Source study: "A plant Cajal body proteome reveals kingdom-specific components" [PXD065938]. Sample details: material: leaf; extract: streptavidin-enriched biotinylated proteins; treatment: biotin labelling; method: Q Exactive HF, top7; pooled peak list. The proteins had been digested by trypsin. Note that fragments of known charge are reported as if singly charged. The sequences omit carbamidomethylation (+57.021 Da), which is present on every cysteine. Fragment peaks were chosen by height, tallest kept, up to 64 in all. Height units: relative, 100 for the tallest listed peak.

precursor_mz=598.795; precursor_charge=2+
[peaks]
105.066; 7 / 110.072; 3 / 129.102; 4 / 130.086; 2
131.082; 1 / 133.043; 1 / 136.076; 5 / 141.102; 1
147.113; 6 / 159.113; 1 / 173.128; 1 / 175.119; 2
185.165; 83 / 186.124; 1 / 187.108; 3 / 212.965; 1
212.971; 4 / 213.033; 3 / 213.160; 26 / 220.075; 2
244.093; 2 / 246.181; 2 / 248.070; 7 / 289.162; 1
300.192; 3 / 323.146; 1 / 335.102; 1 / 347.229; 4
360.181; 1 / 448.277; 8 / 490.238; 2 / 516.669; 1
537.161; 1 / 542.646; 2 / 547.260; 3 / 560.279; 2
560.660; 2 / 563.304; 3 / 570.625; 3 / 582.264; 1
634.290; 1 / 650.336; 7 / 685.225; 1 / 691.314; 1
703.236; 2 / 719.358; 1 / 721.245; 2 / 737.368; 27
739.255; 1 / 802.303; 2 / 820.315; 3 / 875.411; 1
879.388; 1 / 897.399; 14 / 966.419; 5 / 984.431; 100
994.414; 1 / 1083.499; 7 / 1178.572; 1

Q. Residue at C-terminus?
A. Lysine (K).

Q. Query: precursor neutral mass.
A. In daltons, 1195.575, from (m/z − 1.00728) × 2.

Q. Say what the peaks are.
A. 147.113 [y1 +K]; 246.181 [y2 +V]; 347.229 [y3 +T]; 448.277 [y4 +T]; 563.304 [y5 +D]; 650.336 [y6 +S]; 737.368 [y7 +S]; 897.399 [y8 +C]; 984.431 [y9 +S]; 1083.499 [y10 +V]; 213.160 [b2 +LV]; 300.192 [b3 +S]; 547.260 [b5 +CS]; 634.290 [b6 +S]; 129.102 [y1-H2O]; 130.086 [y1-NH3]; 719.358 [y7-H2O]; 360.181 [y7-H2O++]; 879.388 [y8-H2O]; 966.419 [y9-H2O]; 185.165 [a2]; 159.113 [int(VS-CO)]; 187.108 [int(VS)]; 220.075 [int(SC-CO)]; 248.070 [int(SC)]; 335.102 [int(SCS)]; 133.043 [imm C(cam)]

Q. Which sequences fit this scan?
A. LVSCSSDTTVK - 0.99

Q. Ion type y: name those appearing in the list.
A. y1, y2, y3, y4, y5, y6, y7, y8, y9 and y10.

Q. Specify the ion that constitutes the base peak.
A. m/z 984.431 represents y9, namely the last 9 residues (SCSSDTTVK), charge 1+.

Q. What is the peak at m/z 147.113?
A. The ion y1 gives the peak at m/z 147.113; it corresponds to the last residue (K), charge 1+.

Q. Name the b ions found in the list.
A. b2, b3, b5 and b6.